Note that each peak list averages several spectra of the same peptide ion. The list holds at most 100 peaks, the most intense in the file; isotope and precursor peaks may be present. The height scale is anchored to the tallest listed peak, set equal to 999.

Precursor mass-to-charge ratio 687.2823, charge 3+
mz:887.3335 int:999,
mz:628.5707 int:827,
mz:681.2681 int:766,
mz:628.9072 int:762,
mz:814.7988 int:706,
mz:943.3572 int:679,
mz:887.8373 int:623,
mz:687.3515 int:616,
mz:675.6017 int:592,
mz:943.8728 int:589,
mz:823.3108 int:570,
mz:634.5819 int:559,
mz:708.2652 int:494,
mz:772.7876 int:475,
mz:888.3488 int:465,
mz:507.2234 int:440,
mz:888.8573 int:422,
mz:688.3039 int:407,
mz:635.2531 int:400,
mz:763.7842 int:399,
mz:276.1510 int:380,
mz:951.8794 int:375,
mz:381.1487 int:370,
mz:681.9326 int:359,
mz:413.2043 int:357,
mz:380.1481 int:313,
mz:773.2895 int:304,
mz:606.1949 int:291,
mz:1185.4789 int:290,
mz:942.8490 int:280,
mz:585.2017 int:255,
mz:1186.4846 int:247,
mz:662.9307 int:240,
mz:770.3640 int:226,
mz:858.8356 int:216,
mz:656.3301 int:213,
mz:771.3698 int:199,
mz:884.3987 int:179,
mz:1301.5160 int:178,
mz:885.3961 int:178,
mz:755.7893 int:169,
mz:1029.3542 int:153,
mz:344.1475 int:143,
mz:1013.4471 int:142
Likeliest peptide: GTQGATEDDGDENDEIHEK
Conf.: very high, 99%
Other candidates: none close
Modifications: none
Monoisotopic mass: 2058.8250 Da
Intensity explained: 57%
Residues whose order the peaks leave open: G1-T2, G10-D11, D14-I16, E18-K19
Interpreted peaks: 276.1510 [y2]; 344.1475 [b4]; 413.2043 [y3]; 507.2234 [y8^2+]; 634.5819 [y17^3+]; 681.2681 [precursor-18^3+]; 708.2652 [y12^2+]; 763.7842 [y13-18^2+]; 770.3640 [y6]; 771.3698 [y6 M+1]; 772.7876 [y13^2+]; 773.2895 [y13^2+ M+1]; 814.7988 [y14-17^2+]; 823.3108 [y14^2+]; 858.8356 [y15^2+]; 884.3987 [y7]; 885.3961 [y7 M+1]; 887.3335 [y16^2+]; 887.8373 [y16^2+ M+1]; 888.3488 [y16^2+ M+2]; 888.8573 [y16^2+ M+3]; 942.8490 [y17-17^2+]; 1013.4471 [y8]; 1029.3542 [b11-18]; 1185.4789 [y10]; 1186.4846 [y10 M+1]

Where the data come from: Taxon: Zea mays. Fragmentation type: CID.